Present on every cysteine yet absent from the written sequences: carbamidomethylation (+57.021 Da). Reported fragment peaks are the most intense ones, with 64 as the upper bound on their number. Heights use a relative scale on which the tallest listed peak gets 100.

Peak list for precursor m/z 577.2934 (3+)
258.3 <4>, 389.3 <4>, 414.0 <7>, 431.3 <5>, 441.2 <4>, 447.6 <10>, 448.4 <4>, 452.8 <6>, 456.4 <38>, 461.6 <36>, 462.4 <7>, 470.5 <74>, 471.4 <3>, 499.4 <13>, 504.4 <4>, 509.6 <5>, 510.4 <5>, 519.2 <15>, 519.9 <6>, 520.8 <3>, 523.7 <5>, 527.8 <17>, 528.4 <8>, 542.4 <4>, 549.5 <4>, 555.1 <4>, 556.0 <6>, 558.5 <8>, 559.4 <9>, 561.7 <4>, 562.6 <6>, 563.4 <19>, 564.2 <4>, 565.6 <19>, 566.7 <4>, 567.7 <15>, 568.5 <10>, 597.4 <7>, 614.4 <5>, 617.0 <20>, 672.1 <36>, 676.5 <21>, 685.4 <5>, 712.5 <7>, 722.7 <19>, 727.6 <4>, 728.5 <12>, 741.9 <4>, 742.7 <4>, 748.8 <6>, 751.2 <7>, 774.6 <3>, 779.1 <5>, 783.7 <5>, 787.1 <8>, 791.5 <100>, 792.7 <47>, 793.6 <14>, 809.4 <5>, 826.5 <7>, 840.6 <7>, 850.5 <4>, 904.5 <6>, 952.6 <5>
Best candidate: GRAGVGVDNIDIDEATK
Assignment confidence: 99%
Elemental formula: C71H120N22O28 | Calculated monoisotopic mass: 1728.8642 Da | Mass error: -3.4 ppm | Intensity explained: 42% | Bond coverage: 7 of 16 | From protein: D-3-phosphoglycerate dehydrogenase (serA, P35136) | Position in protein: 67-83 | Organism: Bacillus subtilis | Termini: one end was not made by the enzyme | Order taken from the database: G1-G6, D13-K17
Labelled peaks: 414.0: b9^2, 431.3: y4-NH3, 452.8: y8^2, 470.5: b10^2, 527.8: b11^2, 558.5: y10-H2O^2 or y16^3, 563.4: y5, 564.2: y5 13C, 567.7: y10^2, 597.4: b7, 617.0: y11^2, 676.5: y6, 712.5: b8, 791.5: y7, 826.5: b9, 904.5: y8

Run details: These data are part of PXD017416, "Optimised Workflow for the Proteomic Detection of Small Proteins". Derived from Bacillus subtilis subsp. subtilis str. 168. Experimental condition: strain: 168 trp+; material: cells (intracellular proteins); extract: Lys-C digest; method: LTQ Orbitrap Elite, CID. Fragmentation = CID. MS2 resolution: low (0.5 m/z tolerance).